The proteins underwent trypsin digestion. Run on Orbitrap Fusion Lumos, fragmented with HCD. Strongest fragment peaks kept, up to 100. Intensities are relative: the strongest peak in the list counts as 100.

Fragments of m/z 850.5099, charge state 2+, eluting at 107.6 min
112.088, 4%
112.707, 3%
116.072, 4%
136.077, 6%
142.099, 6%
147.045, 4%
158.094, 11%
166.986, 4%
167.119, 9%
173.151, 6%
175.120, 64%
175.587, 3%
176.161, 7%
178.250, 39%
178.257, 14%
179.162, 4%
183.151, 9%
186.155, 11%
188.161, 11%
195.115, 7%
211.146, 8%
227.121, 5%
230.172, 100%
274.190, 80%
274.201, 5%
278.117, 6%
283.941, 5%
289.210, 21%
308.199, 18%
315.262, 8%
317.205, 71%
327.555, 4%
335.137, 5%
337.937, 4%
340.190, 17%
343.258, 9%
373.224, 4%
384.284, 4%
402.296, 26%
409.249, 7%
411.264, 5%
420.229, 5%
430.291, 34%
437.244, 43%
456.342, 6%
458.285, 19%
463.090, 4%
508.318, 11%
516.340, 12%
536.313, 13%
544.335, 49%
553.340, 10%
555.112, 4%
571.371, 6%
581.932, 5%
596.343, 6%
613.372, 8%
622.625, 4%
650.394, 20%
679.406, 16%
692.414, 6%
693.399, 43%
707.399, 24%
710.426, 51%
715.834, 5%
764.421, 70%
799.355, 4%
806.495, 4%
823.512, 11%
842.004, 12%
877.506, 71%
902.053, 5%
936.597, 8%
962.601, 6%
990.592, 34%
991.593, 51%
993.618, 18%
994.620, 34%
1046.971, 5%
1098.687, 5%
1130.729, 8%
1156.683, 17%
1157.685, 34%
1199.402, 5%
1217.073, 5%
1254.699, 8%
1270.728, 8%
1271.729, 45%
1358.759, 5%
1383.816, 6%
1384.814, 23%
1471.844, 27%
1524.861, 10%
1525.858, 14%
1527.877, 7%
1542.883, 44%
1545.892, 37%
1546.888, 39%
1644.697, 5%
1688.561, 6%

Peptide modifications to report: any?
Yes. The peptide carries the following: a TMT 6/10/11-plex tag on the N-terminus.

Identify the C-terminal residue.
Arginine (R).

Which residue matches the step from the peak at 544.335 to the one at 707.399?
That is a gap of 163.064, so it matches tyrosine (Y) (residue mass 163.063).

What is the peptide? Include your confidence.
[+229.1629]-SINYGLLPPLEVR
Probability correct: 0.99
Not ruled out: n/a

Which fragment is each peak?
y1: 175.120
y2: 274.190
y5: 613.372
y6: 710.426
y7: 823.512
y8: 936.597
y9: 993.618
y10: 1156.683
y11: 1270.728
y12: 1383.816
y12++: 692.414
b1: 317.205
b2: 430.291
b3: 544.335
b4: 707.399
b5: 764.421
b6: 877.506
b7: 990.592
y1-NH3: 158.094
y5-NH3: 596.343
y6-NH3: 693.399
a1: 289.210
a2: 402.296
a3: 516.340
a4: 679.406
a7: 962.601
prec-NH3++: 842.004
int(PP-CO): 167.119
int(LP-CO): 183.151
int(PP): 195.115
int(LP): 211.146
int(NY): 278.117
int(LPP): 308.199
int(NYG): 335.137
int(PLE): 340.190
int(PPLE): 437.244
int(PPLEV): 536.313
imm R-NH3: 112.088
imm Y: 136.077
whole tag: 230.172

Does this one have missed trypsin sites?
No site was missed.

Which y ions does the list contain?
y1, y2, y5, y6, y7, y8, y9, y10, y11 and y12.

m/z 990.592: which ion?
What appears at m/z 990.592 is b7, namely the first 7 residues (SINYGLL), charge 1+.

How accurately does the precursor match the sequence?
The calculated m/z equals 850.5008; accordingly, the error equals +10.6 ppm.